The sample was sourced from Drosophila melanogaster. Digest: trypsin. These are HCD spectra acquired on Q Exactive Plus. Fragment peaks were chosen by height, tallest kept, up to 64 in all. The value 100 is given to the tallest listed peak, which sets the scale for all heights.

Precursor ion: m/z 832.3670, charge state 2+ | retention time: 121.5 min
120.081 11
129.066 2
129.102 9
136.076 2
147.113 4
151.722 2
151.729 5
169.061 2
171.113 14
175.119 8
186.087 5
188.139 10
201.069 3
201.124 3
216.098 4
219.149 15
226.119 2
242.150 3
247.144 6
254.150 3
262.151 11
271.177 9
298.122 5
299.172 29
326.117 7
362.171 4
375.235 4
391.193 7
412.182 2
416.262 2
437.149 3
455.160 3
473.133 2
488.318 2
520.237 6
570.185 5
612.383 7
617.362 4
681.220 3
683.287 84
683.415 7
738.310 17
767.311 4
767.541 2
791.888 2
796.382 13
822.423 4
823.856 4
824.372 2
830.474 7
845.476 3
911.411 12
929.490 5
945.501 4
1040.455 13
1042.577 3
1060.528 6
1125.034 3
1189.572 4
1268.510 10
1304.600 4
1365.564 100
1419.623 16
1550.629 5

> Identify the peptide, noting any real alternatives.
#1 IGQPC(nem)EDIYEESR - secure

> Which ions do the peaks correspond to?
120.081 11 ?
129.066 2 ?
129.102 9 ?
136.076 2 immonium Y
147.113 4 ?
151.722 2 ?
151.729 5 ?
169.061 2 ?
171.113 14 b2
175.119 8 y1
186.087 5 internal GQ
188.139 10 ?
201.069 3 ?
201.124 3 ?
216.098 4 ?
219.149 15 ?
226.119 2 internal QP
242.150 3 ?
247.144 6 ?
254.150 3 ?
262.151 11 y2
271.177 9 a3
298.122 5 internal PC(nem)-CO
299.172 29 b3
326.117 7 internal PC(nem)
362.171 4 ?
375.235 4 ?
391.193 7 y3
412.182 2 ?
416.262 2 ?
437.149 3 internal PC(nem)E-H2O
455.160 3 internal PC(nem)E
473.133 2 internal C(nem)ED
488.318 2 ?
520.237 6 y4
570.185 5 internal PC(nem)ED
612.383 7 ?
617.362 4 ?
681.220 3 ?
683.287 84 ?
683.415 7 ?
738.310 17 y11-H2O 2+
767.311 4 y12-NH3 2+
767.541 2 ?
791.888 2 ?
796.382 13 y6
822.423 4 ?
823.856 4 precursor-NH3 2+
824.372 2 ?
830.474 7 ?
845.476 3 ?
911.411 12 y7
929.490 5 ?
945.501 4 ?
1040.455 13 y8
1042.577 3 ?
1060.528 6 ?
1125.034 3 ?
1189.572 4 ?
1268.510 10 y9
1304.600 4 ?
1365.564 100 y10
1419.623 16 ?
1550.629 5 ?

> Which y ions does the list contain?
y1, y2, y3, y4, y6, y7, y8, y9 and y10.

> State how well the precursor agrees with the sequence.
The error is -0.1 ppm relative to the theoretical m/z of 832.3671.

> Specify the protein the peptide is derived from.
Adipocyte plasma membrane-associated protein Hemomucin (Hmu, Q9VB46), residues 103 to 115.

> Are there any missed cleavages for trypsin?
No missed cleavages.